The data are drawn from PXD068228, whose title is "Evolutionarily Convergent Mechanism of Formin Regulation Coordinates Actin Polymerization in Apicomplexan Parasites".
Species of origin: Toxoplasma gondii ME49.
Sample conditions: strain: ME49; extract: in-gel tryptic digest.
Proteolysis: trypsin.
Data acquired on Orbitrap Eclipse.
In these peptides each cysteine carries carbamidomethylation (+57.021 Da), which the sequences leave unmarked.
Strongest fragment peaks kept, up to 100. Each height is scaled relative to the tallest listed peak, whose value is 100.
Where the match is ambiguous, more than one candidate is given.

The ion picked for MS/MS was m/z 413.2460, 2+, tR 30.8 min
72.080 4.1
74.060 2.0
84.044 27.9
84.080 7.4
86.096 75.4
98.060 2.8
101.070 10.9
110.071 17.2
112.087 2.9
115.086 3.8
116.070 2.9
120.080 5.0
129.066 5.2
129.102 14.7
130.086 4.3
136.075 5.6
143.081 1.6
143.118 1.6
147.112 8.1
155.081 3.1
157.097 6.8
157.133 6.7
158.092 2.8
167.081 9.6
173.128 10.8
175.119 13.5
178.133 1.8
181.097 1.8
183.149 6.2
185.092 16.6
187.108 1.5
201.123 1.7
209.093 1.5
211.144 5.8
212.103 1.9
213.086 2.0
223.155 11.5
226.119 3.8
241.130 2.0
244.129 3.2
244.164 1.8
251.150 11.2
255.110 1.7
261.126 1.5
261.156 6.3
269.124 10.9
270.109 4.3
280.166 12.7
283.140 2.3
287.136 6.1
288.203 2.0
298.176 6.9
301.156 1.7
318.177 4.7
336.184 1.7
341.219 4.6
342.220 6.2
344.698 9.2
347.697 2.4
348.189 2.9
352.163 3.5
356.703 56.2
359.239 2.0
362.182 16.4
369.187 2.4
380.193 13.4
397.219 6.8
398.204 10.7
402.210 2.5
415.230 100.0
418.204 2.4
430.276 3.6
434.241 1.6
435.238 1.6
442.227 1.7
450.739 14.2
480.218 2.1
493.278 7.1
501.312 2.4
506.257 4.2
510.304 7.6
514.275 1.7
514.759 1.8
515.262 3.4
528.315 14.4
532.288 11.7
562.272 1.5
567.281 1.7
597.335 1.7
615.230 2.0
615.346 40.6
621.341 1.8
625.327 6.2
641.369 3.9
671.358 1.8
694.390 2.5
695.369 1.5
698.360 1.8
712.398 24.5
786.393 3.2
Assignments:
y1 +K 147.112
y2 +N 261.156
y3 +G 318.177
y4 +P 415.230
y5 +L 528.315
y6 +S 615.346
y7 +P 712.398
y7(2+) 356.703
b2 +IP 211.144
b3 +S 298.176
y1-18 129.102
y1-17 130.086
y2-17 244.129
y4-18 397.219
y4-17 398.204
y6-18 597.335
y7-18 694.390
y7-17 695.369
y7-18(2+) 347.697
y7-17(2+) 348.189
b3-18 280.166
a2 183.149
int PG 155.081
int PS-28 157.097
int PS-18 167.081
int SL-28 173.128
int PS 185.092
int SL 201.123
int PGN 269.124
imm K-17 84.080
imm L/I 86.096
Leading candidate: IPSLPGNK, 99%
Modifications: none; Formula: C37H64N10O11; Mass error: +2.2 ppm; Share of listed intensity explained: 59%; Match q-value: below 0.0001
Looks chimeric with: DVHPDTAAAALR (3+), giving y1 175.119, y2 288.203, b3 352.163, y3 359.239, y4 430.276, y5 501.312